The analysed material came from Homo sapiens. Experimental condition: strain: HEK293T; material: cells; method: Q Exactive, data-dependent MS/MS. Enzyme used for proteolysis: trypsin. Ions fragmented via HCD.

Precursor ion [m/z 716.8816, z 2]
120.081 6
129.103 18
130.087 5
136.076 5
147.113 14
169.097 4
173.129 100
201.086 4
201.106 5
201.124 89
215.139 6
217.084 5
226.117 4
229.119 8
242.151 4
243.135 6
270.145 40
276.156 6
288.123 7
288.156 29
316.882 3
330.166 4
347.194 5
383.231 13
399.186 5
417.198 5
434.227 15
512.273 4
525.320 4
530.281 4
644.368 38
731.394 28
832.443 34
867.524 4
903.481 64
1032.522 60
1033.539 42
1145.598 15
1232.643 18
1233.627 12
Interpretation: SLSLEATSPLSAEK
Confidence: almost certain
Chemical formula: C61H105N15O24; Monoisotopic mass: 1431.7457 Da; Error: +2.1 ppm; Explained intensity: 84%; Bond coverage: 11 of 13; Residues the ladder does not order: S1-L2, P9-L10
Interpreted peaks: y1-H2O at 129.103 | y1-NH3 at 130.087 | y1 at 147.113 | a2 at 173.129 | internal EA at 201.086 | b2 at 201.124 | internal LE-CO at 215.139 | internal LE at 243.135 | b3-H2O at 270.145 | y2 at 276.156 | b3 at 288.156 | y3-NH3 at 330.166 | y3 at 347.194 | b4-H2O at 383.231 | y4-NH3 at 417.198 | y4 at 434.227 | b5-H2O at 512.273 | b5 at 530.281 | y6 at 644.368 | y7 at 731.394 | y8 at 832.443 | y9 at 903.481 | y10 at 1032.522 | y11 at 1145.598 | y12 at 1232.643